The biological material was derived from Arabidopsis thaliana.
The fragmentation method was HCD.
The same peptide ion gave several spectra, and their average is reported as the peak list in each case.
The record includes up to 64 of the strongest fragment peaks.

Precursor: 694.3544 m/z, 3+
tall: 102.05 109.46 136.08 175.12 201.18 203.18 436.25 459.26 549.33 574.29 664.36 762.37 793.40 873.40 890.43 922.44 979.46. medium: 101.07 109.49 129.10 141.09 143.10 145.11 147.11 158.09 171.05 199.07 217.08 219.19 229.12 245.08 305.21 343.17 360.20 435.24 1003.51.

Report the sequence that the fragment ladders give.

Taking the precursor at m/z 694.3544 with its charge of 3+, we get a neutral mass of 2080.041 Da.

Here is the y series, read from the C-terminus and starting from water plus a proton (19.018):
y1 175.12: +156.10 = R
y3 360.20: +185.08 = a gap, perhaps A + N, or G + Q
y4 459.26: +99.06 = V
y5 574.29: +115.03 = D
y7 762.37: +188.08 = a gap, perhaps G + M, or S + T
y8 890.43: +128.06 = Q
y9 1003.51: +113.08 = L/I
Taking the last y ion from MH+ leaves 1077.54 = residues not identified by this step

b series | from N-terminus | start H+ (1.007):
b1 436.25: +435.24 = M with the terminal +304.21
b2 549.33: +113.08 = L/I
b3 664.36: +115.03 = D
b4 793.40: +129.04 = E
b5 922.44: +129.04 = E
b6 979.46: +57.02 = G

From b 979.46, y 1003.51 and the neutral mass: 99.09 = V

Result: (+304.21)-MLDEEGVLQ(188.08 Da)DV(185.08 Da)R, incomplete where a mass is shown. Leu and Ile weigh the same, so both are written L.

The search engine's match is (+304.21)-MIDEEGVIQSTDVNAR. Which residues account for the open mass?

188.08 = ST (calculated 188.080)
185.08 = NA (calculated 185.080)
Whole peptide: calculated 2080.041 Da, measured 2080.041.

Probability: 99%
Fragment matches: imm Q (101.07), imm E (102.05), y1-NH3+ (158.09), y1+ (175.12), internal TD-H2O (199.07), internal TD (217.08), internal DE (245.08), whole tag (305.21), y3-NH3+ (343.17), y3+ (360.20), b1+ (436.25), y4+ (459.26), b2+ (549.33), y5+ (574.29), b3+ (664.36), y7+ (762.37), b4+ (793.40), y8-NH3+ (873.40), y8+ (890.43), b5+ (922.44), b6+ (979.46), y9+ (1003.51)